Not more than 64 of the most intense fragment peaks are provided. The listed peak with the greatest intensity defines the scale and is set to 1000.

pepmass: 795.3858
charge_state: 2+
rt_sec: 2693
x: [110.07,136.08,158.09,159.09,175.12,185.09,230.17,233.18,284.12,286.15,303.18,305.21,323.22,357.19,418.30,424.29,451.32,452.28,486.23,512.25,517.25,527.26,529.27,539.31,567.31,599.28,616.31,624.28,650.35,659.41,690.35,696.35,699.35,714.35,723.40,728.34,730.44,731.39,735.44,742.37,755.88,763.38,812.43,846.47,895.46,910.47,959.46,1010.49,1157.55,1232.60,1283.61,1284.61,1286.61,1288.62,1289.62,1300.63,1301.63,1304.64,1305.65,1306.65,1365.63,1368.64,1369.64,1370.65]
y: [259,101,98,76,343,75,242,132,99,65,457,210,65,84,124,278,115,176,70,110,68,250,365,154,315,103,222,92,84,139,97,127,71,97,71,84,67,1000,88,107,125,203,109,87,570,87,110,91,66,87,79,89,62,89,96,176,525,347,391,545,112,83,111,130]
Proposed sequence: (tmtpro)-FDM(ox)LM(ox)SPEGAR - firm, 99%
Modifications: a TMTpro tag on the N-terminus, oxidation on M3 and oxidation on M5
Formula: C61[13C]7H109N15[15N]2O22S2
Theoretical neutral mass: 1588.7550 Da
Precursor error: +1.3 ppm
Backbone bonds with an ion: 7 of 10
From protein: Leucine-rich repeat-containing protein 20 (LRRC20, Q8TCA0)
Protein positions: 170-180
Taxon: Homo sapiens
Neutral mass: 1588.757 Da
Interpreted peaks:
- y1-17, 158.09
- y1, 175.12
- int PEG, 284.12
- y3-17, 286.15
- y3, 303.18
- intact tag, 305.21
- a1, 424.29
- b1, 452.28
- y5-17, 512.25
- y5, 529.27
- a2, 539.31
- b2, 567.31
- y6-17, 599.28
- y6, 616.31
- b3-64, 650.35
- y7-64, 699.35
- b3, 714.35
- y8-64, 812.43
- b5-64, 910.47
- y9-64, 959.46

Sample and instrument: The sample was prepared from Homo sapiens. Recorded for this sample: strain: PC3; fraction: 7. The proteins were cleaved with trypsin. Instrument and fragmentation method: Q Exactive, HCD.